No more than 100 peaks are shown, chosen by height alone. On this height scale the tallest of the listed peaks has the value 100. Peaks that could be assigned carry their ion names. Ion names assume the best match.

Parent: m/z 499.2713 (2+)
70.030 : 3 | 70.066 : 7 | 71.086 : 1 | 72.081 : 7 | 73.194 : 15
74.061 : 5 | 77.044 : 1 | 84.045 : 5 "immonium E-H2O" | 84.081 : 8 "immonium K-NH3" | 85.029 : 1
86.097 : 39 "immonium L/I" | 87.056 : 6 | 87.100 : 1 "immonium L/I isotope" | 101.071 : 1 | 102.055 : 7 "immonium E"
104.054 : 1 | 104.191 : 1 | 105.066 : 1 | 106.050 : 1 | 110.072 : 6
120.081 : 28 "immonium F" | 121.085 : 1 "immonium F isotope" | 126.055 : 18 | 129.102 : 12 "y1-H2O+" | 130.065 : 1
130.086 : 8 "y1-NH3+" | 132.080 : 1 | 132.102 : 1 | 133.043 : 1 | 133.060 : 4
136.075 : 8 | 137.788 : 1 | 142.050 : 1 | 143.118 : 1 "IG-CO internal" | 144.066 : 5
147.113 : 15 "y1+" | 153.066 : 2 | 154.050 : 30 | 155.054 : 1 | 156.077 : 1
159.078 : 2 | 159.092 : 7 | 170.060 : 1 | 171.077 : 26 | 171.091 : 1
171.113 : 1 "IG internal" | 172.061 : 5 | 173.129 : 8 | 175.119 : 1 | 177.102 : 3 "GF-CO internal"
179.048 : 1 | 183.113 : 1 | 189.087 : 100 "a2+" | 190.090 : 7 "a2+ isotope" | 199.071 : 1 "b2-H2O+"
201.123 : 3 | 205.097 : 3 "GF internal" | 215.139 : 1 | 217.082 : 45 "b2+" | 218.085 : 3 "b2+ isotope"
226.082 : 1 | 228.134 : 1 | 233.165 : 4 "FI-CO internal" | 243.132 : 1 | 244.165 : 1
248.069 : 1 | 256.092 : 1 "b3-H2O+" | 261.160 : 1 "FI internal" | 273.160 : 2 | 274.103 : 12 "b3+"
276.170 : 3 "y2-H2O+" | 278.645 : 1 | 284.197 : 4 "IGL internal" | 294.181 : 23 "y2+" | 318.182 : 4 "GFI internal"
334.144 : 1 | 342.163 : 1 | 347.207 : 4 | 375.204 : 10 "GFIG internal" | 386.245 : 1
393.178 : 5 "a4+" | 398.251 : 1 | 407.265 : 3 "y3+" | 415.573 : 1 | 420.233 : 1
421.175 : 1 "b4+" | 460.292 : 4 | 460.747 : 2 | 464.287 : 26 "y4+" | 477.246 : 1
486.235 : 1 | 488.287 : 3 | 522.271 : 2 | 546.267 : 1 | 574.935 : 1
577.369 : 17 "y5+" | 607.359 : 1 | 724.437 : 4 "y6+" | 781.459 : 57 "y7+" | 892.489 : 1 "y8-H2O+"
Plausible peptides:
1. SEGFIGLFK (prob. 0.99)
Modified residues: none
Mass error: +0.0 ppm
Share of listed intensity explained: 67%
Species: Nematostella vectensis

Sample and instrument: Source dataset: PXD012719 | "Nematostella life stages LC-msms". Taxonomy: Nematostella vectensis. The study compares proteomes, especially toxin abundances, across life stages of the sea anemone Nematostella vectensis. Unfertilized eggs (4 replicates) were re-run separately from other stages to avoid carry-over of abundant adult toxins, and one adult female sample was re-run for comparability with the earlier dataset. Protein digestion was performed with trypsin. Tandem mass spectra were obtained on Q Exactive. Fragment peaks have been charge-reduced to 1+ wherever their charge could be determined.